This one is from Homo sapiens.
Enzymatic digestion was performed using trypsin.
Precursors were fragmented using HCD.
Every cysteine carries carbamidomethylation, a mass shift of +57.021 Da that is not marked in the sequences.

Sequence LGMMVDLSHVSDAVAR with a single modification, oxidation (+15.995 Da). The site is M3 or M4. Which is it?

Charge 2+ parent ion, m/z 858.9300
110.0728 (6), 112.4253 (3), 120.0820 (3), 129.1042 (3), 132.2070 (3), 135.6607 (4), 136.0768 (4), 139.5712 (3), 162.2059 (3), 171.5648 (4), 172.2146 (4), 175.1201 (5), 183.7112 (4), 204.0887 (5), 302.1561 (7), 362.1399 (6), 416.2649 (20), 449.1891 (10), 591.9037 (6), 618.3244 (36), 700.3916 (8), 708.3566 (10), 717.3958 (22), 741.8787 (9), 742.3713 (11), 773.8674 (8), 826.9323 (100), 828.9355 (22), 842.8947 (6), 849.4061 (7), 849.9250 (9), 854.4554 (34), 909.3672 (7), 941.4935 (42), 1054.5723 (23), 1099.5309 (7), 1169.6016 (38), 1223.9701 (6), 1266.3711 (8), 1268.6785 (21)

The fragment evidence, b3 at 302.1561 and y13²⁺ at 708.3566, agrees with M4 but not with M3. Result: site M4, LGMM(ox)VDLSHVSDAVAR.

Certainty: 99%
Fragment annotation:
- y1, 175.1201
- y4, 416.2649
- y6, 618.3244
- y7, 717.3958
- y8, 854.4554
- y9, 941.4935
- y10, 1054.5723
- y11, 1169.6016
- y12, 1268.6785
- y13²⁺, 708.3566
- b3, 302.1561
- b4, 449.1891
- b10, 1099.5309
- parent-CH4SO²⁺, 826.9323
- parent-H2O²⁺, 849.9250
- internal-M(ox)VD, 362.1399
- Imm-H, 110.0728